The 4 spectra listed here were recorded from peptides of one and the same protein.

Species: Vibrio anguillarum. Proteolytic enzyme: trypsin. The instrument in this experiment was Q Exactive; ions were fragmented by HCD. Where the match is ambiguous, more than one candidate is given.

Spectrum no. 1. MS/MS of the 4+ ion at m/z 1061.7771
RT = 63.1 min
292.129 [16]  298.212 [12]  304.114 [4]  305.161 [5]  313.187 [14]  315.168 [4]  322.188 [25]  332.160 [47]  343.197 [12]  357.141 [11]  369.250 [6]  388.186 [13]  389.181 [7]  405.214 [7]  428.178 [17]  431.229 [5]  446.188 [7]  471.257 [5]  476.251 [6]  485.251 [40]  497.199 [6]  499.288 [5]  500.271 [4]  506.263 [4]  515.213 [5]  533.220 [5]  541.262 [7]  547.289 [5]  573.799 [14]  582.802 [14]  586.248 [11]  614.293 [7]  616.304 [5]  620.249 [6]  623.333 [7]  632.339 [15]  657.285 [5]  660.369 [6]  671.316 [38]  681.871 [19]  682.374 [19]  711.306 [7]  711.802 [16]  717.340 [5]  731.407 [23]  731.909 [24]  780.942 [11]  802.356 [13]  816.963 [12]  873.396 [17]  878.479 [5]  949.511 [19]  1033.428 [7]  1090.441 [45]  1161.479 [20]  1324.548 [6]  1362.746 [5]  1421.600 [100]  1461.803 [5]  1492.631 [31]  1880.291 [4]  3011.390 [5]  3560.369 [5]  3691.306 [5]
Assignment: KLEEHGALANTVVVVASASESAALQYLAPYAGC[+57.0215]AMGEYFR
Confidence in the match: confident, 99%
Identified fragments: {"292.129": "internal QY", "298.212": "internal VVV", "304.114": "internal SES", "305.161": "y2-NH3+", "313.187": "internal ALQ", "315.168": "internal NTV", "322.188": "y2+", "332.160": "internal APY", "343.197": "internal SAAL", "369.250": "internal VVVA", "389.181": "internal PYAG", "405.214": "internal LQY", "431.229": "b8-NH3++", "476.251": "internal ALQY", "485.251": "y3+", "500.271": "b4+", "573.799": "b11-H2O++", "582.802": "b11++", "614.293": "y4+", "620.249": "internal PYAGC[+57.0215]A", "623.333": "b12-H2O++", "632.339": "b12++", "671.316": "y5+", "681.871": "b13++", "682.374": "b13++ M+1", "711.306": "y12++", "731.407": "b14++", "731.909": "b14++ M+1", "780.942": "b15++", "802.356": "y6+", "873.396": "y7+", "878.479": "b8+", "949.511": "b9+", "1033.428": "y8+", "1090.441": "y9+", "1161.479": "y10+", "1324.548": "y11+", "1362.746": "b13+", "1421.600": "y12+", "1461.803": "b14+", "1492.631": "y13+"}

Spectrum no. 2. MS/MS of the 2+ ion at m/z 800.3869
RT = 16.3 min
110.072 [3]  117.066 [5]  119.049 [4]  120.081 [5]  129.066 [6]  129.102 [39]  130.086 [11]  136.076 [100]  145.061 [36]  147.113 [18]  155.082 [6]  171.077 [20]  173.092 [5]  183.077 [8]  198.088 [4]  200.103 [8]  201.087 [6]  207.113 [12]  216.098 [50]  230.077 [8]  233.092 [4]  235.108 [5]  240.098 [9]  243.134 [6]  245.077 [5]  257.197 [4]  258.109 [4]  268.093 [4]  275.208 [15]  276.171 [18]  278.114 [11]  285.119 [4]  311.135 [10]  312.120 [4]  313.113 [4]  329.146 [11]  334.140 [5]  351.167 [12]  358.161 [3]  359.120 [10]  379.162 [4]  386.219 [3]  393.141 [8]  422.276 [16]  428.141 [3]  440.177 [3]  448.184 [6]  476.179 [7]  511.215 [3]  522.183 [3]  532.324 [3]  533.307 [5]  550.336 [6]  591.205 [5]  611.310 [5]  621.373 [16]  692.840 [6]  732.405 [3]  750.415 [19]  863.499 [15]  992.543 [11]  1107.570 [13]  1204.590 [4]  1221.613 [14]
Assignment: SGAYNDEIEAQFKK
Confidence in the match: confident, 99%
Identified fragments: {"117.066": "a2+", "120.081": "immonium F", "129.066": "internal GA", "129.102": "y1-H2O+", "130.086": "y1-NH3+", "136.076": "immonium Y", "145.061": "b2+", "147.113": "y1+", "173.092": "internal EA-CO", "183.077": "internal EA-H2O", "198.088": "b3-H2O+", "200.103": "internal AQ", "201.087": "internal EA", "207.113": "internal AY-CO", "216.098": "b3+", "230.077": "internal ND", "235.108": "internal AY", "243.134": "internal EI", "245.077": "internal DE", "257.197": "y2-H2O+", "275.208": "y2+", "276.171": "internal FK", "278.114": "internal YN", "311.135": "internal EAQ-H2O", "329.146": "internal EAQ", "351.167": "a4+", "358.161": "internal DEI", "359.120": "internal NDE", "379.162": "b4+", "393.141": "internal YND", "422.276": "y3+", "476.179": "b5-NH3+", "522.183": "internal YNDE", "532.324": "y4-H2O+", "533.307": "y4-NH3+", "550.336": "y4+", "591.205": "b6-NH3+", "611.310": "y10++", "621.373": "y5+", "692.840": "y11++", "732.405": "y6-H2O+", "750.415": "y6+", "863.499": "y7+", "992.543": "y8+", "1107.570": "y9+", "1204.590": "y10-NH3+", "1221.613": "y10+"}

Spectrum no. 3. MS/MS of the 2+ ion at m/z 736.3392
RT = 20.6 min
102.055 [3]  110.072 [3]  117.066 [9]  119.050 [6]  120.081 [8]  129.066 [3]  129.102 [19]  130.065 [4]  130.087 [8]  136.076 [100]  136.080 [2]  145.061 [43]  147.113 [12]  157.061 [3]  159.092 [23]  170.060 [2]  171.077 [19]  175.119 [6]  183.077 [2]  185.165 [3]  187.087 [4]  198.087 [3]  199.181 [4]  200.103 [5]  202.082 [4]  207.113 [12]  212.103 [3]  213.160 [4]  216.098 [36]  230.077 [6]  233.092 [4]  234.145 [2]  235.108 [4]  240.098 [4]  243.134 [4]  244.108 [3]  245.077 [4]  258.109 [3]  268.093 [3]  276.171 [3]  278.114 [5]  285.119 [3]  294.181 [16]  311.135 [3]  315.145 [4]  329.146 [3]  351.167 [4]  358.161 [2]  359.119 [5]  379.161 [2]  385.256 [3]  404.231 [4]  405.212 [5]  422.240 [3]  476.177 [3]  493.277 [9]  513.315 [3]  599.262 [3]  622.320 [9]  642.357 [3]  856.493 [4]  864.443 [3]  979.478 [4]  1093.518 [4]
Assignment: SGAYNDEIEAQFK
Confidence in the match: confident, 99%
Identified fragments: {"102.055": "immonium E", "117.066": "a2+", "120.081": "immonium F", "129.066": "internal GA", "129.102": "y1-H2O+", "130.087": "y1-NH3+", "136.076": "immonium Y", "145.061": "b2+", "147.113": "y1+", "198.087": "b3-H2O+", "200.103": "internal AQ", "202.082": "internal ND-CO", "207.113": "internal AY-CO", "216.098": "b3+", "230.077": "internal ND", "235.108": "internal AY", "243.134": "internal EI", "245.077": "internal DE", "276.171": "y2-H2O+", "278.114": "internal YN", "294.181": "y2+", "311.135": "internal EAQ-H2O", "329.146": "internal EAQ", "351.167": "a4+", "358.161": "internal DEI", "359.119": "internal NDE", "379.161": "b4+", "404.231": "y3-H2O+", "405.212": "y3-NH3+", "422.240": "y3+", "476.177": "b5-NH3+", "493.277": "y4+", "622.320": "y5+", "864.443": "y7+", "979.478": "y8+", "1093.518": "y9+"}

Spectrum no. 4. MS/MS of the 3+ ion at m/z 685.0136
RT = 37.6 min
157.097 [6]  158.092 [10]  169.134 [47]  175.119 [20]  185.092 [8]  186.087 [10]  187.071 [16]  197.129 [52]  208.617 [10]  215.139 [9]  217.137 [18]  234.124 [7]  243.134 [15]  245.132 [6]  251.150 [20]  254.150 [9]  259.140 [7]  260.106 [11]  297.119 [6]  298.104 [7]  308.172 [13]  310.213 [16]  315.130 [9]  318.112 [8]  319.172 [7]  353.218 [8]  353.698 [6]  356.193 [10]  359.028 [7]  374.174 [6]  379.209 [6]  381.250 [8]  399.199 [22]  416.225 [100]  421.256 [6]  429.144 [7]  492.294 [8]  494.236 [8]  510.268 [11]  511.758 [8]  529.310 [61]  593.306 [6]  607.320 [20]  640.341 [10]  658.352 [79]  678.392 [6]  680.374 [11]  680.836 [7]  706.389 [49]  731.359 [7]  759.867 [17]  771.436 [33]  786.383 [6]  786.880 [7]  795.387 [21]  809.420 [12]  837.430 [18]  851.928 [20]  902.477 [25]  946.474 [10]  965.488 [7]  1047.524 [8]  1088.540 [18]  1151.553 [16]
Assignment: IHGLADVMQGEMIELPSGR
Confidence in the match: confident, 99%
Identified fragments: {"157.097": "internal PS-CO", "158.092": "y1-NH3+", "175.119": "y1+", "185.092": "internal PS", "186.087": "internal QG", "187.071": "internal AD", "208.617": "y4++", "215.139": "internal IE-CO", "217.137": "internal MI-CO", "243.134": "internal IE", "245.132": "internal MI", "251.150": "b2+", "260.106": "internal MQ", "297.119": "internal QGE-H2O", "308.172": "b3+", "315.130": "internal QGE", "318.112": "internal GEM", "319.172": "y3+", "353.698": "b7++", "374.174": "internal EMI", "379.209": "internal HGLA", "399.199": "y4-NH3+", "416.225": "y4+", "421.256": "b4+", "492.294": "b5+", "511.758": "b10++", "529.310": "y5+", "607.320": "b6+", "640.341": "y6-H2O+", "658.352": "y6+", "678.392": "a7+", "706.389": "b7+", "771.436": "y7+", "837.430": "b8+", "902.477": "y8+", "965.488": "b9+", "1088.540": "y10+", "1151.553": "b11+"}

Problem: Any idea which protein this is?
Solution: ATP synthase subunit alpha (atpA, A0A191W7I8).

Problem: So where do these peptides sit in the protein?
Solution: IHGLADVMQGEMIELPSGR (41-59), KLEEHGALANTVVVVASASESAALQYLAPYAGCAMGEYFR (211-250), SGAYNDEIEAQFK (489-501), SGAYNDEIEAQFKK (489-502).

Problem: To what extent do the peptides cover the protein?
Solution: 14%, that is 73 of 513 residues.